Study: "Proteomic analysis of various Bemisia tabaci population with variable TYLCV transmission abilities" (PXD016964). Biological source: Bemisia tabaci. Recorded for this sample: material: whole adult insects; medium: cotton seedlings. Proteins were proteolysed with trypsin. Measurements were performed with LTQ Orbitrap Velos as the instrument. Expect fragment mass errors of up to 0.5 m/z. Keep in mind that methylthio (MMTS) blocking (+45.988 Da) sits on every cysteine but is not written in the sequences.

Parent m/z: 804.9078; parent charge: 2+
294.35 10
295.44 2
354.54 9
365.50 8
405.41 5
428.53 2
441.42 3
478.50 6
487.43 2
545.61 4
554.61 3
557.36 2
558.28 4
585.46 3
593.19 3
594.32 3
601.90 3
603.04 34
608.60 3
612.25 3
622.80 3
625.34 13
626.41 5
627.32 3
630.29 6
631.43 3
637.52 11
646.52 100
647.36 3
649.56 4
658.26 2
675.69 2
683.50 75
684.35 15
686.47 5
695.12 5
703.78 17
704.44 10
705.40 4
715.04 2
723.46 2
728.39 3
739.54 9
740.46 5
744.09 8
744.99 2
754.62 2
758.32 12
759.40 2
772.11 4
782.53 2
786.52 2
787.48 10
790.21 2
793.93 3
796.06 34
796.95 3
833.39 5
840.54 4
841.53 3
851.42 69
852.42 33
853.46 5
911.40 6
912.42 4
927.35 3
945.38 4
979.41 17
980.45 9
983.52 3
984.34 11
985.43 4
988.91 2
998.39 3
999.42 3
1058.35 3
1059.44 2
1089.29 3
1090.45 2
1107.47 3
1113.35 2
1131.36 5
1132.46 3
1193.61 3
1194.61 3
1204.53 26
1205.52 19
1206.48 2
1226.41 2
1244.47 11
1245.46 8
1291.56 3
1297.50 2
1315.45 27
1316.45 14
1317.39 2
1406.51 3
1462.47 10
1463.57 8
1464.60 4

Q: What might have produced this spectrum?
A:
#1 MADSPQKPEFLAFK - 99%

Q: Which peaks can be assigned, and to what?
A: y2 = 294.35, y5 = 625.34, y7 = 851.42, y8 = 979.41, y9 = 1107.47, y10 = 1204.53, y10++ = 603.04, y11 = 1291.56, y11++ = 646.52, y12 = 1406.51, y12++ = 703.78, y13++ = 739.54, b6 = 630.29, b7 = 758.32, b9 = 984.34, b10 = 1131.36, b11 = 1244.47, b12 = 1315.45, b13 = 1462.47, y7-H2O = 833.39, y11-H2O++ = 637.52, b6-H2O = 612.25, b10-H2O = 1113.35, b11-H2O = 1226.41, b12-H2O = 1297.50, parent-H2O++ = 796.06, y5 isotope = 626.41, b6 isotope = 631.43, b7 isotope = 759.40, y7 isotope = 852.42, y8 isotope = 980.45, b9 isotope = 985.43, b10 isotope = 1132.46, y10 isotope = 1205.52, b11 isotope = 1245.46, b12 isotope = 1316.45, b13 isotope = 1463.57

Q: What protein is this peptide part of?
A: ATP synthase subunit d, mitochondrial (BEMITA_LOCUS1298, A0A9N9ZY25), residues 20 to 33.

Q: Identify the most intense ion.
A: What appears at m/z 646.52 is y11++, namely the last 11 residues (SPQKPEFLAFK), charge 2+.

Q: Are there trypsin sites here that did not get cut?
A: It has none.

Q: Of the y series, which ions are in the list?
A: y2, y5, y7, y8, y9, y10, y11, y12 and y13.